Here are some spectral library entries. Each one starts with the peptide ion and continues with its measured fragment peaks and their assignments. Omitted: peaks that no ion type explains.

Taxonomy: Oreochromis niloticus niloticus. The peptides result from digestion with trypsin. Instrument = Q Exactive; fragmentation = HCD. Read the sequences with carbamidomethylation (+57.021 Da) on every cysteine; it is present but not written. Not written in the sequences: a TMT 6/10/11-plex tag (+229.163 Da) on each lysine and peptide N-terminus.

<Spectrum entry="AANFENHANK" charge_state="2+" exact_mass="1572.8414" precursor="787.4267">
<mz>110.072 230.170 273.212 301.207 344.251 372.244 376.275 473.292 486.287 490.318 561.354 601.807 605.361 633.359 698.411 762.400 778.414 778.913 812.455 876.436 985.507 1013.499 1084.533 1198.575</mz>
<intensity>14.6 100.0 11.9 24.6 2.4 13.9 19.7 2.5 16.4 17.7 21.6 2.3 8.0 6.7 13.1 8.0 3.2 12.0 9.0 11.7 3.7 18.9 7.4 2.7</intensity>
<ion>"imm H" "intact tag" "a1" "b1" "a2" "b2" "y1" "y2-NH3" "b3" "y2" "y3" "y8++" "a4" "b4" "y4" "b5" "precursor-H2O++" "precursor-NH3++" "y5" "b6" "a7" "b7" "b8" "b9"</ion>
</Spectrum>
Match confidence: 99%

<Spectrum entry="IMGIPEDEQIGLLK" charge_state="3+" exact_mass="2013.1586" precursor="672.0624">
<mz>101.071 102.055 143.118 171.113 199.107 214.155 217.081 227.066 227.102 230.170 240.097 242.149 245.076 258.108 284.197 299.171 315.259 324.118 342.129 343.254 355.124 373.135 376.275 471.171 474.294 489.359 531.316 599.230 602.443 616.405 644.400 659.465 772.549 842.503 870.495 883.578 985.521 1086.568 1114.563 1214.631 1242.622</mz>
<intensity>13.3 7.7 3.4 2.8 9.9 2.5 5.3 1.3 16.5 24.3 6.2 1.8 13.2 3.0 1.6 1.2 5.9 1.5 34.9 10.2 2.3 3.2 57.1 18.5 9.9 45.9 43.1 15.2 13.3 24.2 100.0 68.7 12.6 1.4 9.8 2.0 13.6 1.6 9.8 1.3 7.1</intensity>
<ion>"imm Q" "imm E" "int(GI-CO)" "int(GI)" "int(PE-CO)" "int(QI-CO)" "int(ED-CO)" "int(ED-H2O)" "int(PE)" "intact tag" "int(EQ-H2O)" "int(QI)" "int(ED)" "int(EQ)" "int(IGL)" "int(QIG)" "a1" "int(PED-H2O)" "int(PED)" "b1" "int(DEQ-H2O)" "int(DEQ)" "y1" "int(PEDE)" "b2" "y2" "b3" "int(PEDEQ)" "y3" "a4" "b4" "y4" "y5" "a6" "b6" "y6-NH3" "b7" "a8" "b8" "a9" "b9"</ion>
</Spectrum>
Match confidence: 99%

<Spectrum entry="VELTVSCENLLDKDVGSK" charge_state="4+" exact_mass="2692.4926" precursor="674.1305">
<mz>102.055 133.043 230.170 301.244 329.239 376.275 404.122 458.281 463.308 520.329 546.345 571.363 586.378 588.318 603.859 619.398 654.402 660.401 672.413 699.459 701.406 716.943 734.423 753.473 771.482 773.962 840.498 858.511 1018.537</mz>
<intensity>12.2 16.5 100.0 8.4 9.2 37.7 5.5 15.4 9.0 42.5 24.5 17.5 13.6 11.3 23.1 14.5 23.4 39.8 34.6 12.1 8.5 11.8 8.2 7.3 20.5 9.8 7.7 13.5 5.2</intensity>
<ion>"imm E" "imm C(cam)" "intact tag" "a1" "b1" "y1" "int(CEN)" "b2" "y2" "y3" "y6++" "b3" "int(LDK)" "int(DKD)" "y7++" "y4" "b4-H2O" "y8++" "b4" "int(LLDK)" "int(LDKD)" "y9++" "y5" "b5-H2O" "b5" "y10++" "b6-H2O" "b6" "b7"</ion>
</Spectrum>
Match confidence: 99%

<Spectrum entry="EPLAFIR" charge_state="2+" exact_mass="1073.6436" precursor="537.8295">
<mz>102.056 112.087 120.081 158.093 175.119 230.171 271.177 282.182 331.219 359.214 429.250 456.269 569.352 640.388 716.447 759.462 787.458</mz>
<intensity>7.3 8.1 78.4 16.4 84.9 100.0 19.1 15.6 39.9 47.9 9.6 6.4 18.6 46.0 64.0 7.3 33.3</intensity>
<ion>"imm E" "imm R-NH3" "imm F" "y1-NH3" "y1" "intact tag" "y2-NH3" "int(PLA)" "a1" "b1" "int(PLAF)" "b2" "b3" "b4" "y6" "a5" "b5"</ion>
</Spectrum>
Match confidence: 99%